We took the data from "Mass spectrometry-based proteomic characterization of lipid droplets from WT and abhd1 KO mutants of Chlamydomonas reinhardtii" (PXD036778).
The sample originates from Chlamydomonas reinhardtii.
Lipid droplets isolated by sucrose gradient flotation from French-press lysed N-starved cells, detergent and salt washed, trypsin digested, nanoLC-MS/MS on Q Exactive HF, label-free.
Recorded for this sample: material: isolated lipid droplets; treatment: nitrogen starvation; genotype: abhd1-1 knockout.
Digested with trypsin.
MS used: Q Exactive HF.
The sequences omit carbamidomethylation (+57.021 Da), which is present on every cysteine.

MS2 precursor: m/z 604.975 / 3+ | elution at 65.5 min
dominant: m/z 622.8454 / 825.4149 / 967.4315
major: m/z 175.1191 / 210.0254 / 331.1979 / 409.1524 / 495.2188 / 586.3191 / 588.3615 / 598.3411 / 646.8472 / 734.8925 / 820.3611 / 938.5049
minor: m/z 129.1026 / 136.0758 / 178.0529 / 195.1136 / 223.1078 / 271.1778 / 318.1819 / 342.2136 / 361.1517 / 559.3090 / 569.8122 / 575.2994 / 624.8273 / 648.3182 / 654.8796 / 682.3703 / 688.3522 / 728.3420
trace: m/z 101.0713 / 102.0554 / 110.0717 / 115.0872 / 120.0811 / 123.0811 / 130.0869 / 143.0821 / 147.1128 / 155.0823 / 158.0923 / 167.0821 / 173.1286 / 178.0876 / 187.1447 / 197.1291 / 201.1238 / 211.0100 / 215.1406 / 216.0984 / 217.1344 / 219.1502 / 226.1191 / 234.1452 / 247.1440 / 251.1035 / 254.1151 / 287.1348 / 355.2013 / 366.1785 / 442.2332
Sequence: YSQAAGPSLIHEVEPSK (prob. 0.99)
Molecular formula: C80H125N21O27 | Calculated mass: 1811.9054 Da | Explained intensity: 33% | Observed mass: 1811.903 Da | Residues the ladder does not order: Y1-S2, Q3-A4, G6-P7, S8-L9, V13-E14
Peak labels: 825.41 [y7], 646.85 [y12++], 938.50 [y8], 331.20 [y3], 495.22 [internal HEVE], 136.08 [imm Y], 559.31 [y5], 223.11 [a2], 688.35 [y6], 682.37 [y13++], 361.15 [b3-H2O], 129.10 [y1-H2O], 569.81 [y10++], 366.18 [internal HEV], 147.11 [y1], 442.23 [y4-H2O], 251.10 [b2], 226.12 [internal AGP], 234.15 [y2], 101.07 [imm Q], 110.07 [imm H], 355.20 [internal GPSL], 287.13 [internal SQA], 130.09 [y1-NH3], 102.06 [imm E]